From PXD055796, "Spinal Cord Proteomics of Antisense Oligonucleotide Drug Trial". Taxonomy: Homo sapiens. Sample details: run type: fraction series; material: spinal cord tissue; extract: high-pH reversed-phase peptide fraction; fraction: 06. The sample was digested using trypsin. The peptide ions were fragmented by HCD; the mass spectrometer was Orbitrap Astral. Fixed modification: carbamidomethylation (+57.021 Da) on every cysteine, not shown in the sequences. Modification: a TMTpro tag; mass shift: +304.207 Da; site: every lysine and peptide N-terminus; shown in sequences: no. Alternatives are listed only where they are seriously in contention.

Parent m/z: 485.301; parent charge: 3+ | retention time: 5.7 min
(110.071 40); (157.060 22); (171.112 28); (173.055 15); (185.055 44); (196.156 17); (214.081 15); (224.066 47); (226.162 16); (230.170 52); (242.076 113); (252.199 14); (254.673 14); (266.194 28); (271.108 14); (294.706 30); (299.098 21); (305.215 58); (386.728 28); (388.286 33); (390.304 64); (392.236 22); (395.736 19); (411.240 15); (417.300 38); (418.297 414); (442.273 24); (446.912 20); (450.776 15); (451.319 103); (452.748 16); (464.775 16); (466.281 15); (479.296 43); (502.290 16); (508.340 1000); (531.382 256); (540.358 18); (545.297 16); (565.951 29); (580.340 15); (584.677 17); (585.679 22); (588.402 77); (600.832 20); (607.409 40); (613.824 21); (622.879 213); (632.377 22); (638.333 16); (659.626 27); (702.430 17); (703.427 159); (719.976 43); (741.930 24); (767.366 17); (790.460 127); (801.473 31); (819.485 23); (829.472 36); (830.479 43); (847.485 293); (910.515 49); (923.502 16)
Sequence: LIGDSGVGK
Reliability: low
Next best: ILGDSGVGK (low)
The I/L forms fit the peaks equally well.
Measured neutral mass: 1452.881 Da
Peak annotations (top candidate): 171.112 internal IG, 173.055 internal GD, 226.162 y1++, 254.673 y2++, 305.215 cleaved tag, 390.304 a1, 418.297 b1, 451.319 y1, 479.296 precursor-H2O+++, 508.340 y2, 531.382 b2, 588.402 b3, 607.409 y3, 703.427 b4, 790.460 b5, 819.485 a6, 829.472 b6-H2O, 847.485 b6, 923.502 y7